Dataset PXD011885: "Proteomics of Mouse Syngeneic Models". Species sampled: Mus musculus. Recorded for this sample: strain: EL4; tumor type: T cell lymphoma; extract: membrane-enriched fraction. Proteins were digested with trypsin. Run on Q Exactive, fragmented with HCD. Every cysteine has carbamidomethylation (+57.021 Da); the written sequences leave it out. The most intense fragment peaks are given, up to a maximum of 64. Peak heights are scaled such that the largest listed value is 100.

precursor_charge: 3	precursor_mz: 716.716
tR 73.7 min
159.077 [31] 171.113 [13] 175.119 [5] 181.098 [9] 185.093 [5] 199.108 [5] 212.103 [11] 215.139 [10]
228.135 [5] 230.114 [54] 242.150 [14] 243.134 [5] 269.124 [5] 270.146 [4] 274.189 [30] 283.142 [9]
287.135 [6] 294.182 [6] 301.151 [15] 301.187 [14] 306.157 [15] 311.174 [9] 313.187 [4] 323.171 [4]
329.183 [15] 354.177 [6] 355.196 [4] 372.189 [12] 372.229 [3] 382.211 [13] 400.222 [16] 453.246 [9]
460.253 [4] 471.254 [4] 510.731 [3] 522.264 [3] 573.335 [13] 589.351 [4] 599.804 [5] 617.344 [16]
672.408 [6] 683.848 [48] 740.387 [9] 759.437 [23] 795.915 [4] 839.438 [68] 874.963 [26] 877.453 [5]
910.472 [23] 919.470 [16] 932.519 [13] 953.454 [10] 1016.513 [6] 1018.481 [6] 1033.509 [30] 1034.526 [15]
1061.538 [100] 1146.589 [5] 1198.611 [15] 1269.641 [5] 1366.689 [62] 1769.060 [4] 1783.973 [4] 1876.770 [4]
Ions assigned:
b2 159.08
internal-AV 171.11
y1 175.12
internal-PT-H2O 181.10
internal-PS 185.09
internal-PT 199.11
b3-H2O 212.10
internal-TL 215.14
b3 230.11
internal-AAV 242.15
internal-APT 270.15
a4 301.19
internal-PAH 306.16
b4-H2O 311.17
internal-AAVA 313.19
b4 329.18
internal-QPQ 354.18
b5-H2O 382.21
b5 400.22
b6-H2O 453.25
b6 471.25
y9-H2O²⁺ 522.26
y10²⁺ 599.80
internal-PTLPAH 617.34
y12²⁺ 683.85
y13²⁺ 740.39
y15²⁺ 839.44
b18²⁺ 874.96
y7 877.45
y17²⁺ 910.47
b11-H2O 932.52
y9 1061.54
y10 1198.61
y11 1269.64
y12 1366.69
Proposed peptide: SAAVAAPTLPAHPSTFTQPQR (99%)
Explained intensity: 72%
From protein: Tyrosine-protein kinase ZAP-70 (Zap70, P43404)
Protein positions: 260-280
Observed mass: 2147.126 Da